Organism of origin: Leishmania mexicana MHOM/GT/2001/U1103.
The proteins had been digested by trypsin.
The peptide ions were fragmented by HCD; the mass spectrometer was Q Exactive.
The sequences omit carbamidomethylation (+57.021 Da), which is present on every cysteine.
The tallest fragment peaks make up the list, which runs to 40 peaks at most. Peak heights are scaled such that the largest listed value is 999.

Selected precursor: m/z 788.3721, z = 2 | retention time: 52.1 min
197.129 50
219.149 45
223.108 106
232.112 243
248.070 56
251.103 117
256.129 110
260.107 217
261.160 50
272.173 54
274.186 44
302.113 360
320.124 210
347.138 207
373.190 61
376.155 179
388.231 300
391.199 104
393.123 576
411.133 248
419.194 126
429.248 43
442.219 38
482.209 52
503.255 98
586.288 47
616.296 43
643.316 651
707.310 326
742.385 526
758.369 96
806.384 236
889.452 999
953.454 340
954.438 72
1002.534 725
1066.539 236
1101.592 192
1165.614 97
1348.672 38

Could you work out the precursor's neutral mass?
Mass (neutral) 1574.730 Da, computed as (m/z − 1.00728) × 2.

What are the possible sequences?
YSCVLFVGM[Oxidation]DNVR, probability 99%

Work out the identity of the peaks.
| m/z | ion |
|---|---|
| 223.11 | a2 |
| 251.10 | b2 |
| 274.19 | y2 |
| 347.14 | internal-SCV |
| 373.19 | internal-CVL |
| 388.23 | y3 |
| 393.12 | b3-H2O |
| 411.13 | b3 |
| 503.26 | y4 |
| 643.32 | y6-CH4SO |
| 707.31 | y6 |
| 742.39 | y7-CH4SO |
| 806.38 | y7 |
| 889.45 | y8-CH4SO |
| 953.45 | y8 |
| 1002.53 | y9-CH4SO |
| 1066.54 | y9 |
| 1165.61 | y10 |
| 1348.67 | y12-CH4SO |

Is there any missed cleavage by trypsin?
Zero.

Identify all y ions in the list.
y2, y3, y4, y6, y7, y8, y9 and y10.

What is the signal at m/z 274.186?
m/z 274.186 corresponds to y2, i.e. the last 2 residues (VR), charge 1+.